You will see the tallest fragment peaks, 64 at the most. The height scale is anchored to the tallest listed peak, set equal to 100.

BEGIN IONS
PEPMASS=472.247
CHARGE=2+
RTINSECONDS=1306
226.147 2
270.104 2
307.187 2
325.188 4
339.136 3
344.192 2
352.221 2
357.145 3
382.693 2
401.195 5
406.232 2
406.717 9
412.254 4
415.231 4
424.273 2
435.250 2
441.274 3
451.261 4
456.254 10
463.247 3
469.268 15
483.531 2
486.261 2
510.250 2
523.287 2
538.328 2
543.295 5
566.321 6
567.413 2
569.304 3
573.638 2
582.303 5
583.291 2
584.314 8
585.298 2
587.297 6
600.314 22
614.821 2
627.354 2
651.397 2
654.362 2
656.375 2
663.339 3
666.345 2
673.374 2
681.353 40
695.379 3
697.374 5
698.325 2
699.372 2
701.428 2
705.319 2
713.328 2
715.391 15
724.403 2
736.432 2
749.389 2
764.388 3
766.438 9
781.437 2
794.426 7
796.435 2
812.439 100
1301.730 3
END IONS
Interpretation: MPKVSGPDL
Estimated probability: 99%
Modified residues: none; Chemical formula: C41H70N10O13S; Calculated mass: 942.4845 Da; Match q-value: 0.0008; Protein match: Neuroblast differentiation-associated protein AHNAK (AHNAK, Q09666); Protein positions: 5294-5302; Taxon: Homo sapiens; Neutral mass: 942.479 Da; Order not fixed by the main ion series: none
Interpreted peaks:
ion	m/z
int. GPD	270.104
y3	344.192
y4	401.195
b8^2	406.717
int. PKVS	412.254
b4	456.254
parent-H2O^2	463.247
int. PKVSG	469.268
b5	543.295
int. PKVSGP	566.321
y6-H2O	569.304
b6-H2O	582.303
b6-NH3	583.291
y6	587.297
b6	600.314
b7	697.374
y7	715.391
y8-H2O	794.426
y8	812.439

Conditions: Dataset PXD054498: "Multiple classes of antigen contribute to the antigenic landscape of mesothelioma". Sampled organism(s): Homo sapiens. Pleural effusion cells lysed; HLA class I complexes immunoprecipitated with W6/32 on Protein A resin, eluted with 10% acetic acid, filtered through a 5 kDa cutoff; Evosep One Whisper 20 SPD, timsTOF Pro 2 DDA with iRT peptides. The experiment did not involve protease digestion of the sample. Mass spectrometer used: Bruker Daltonics timsTOF series.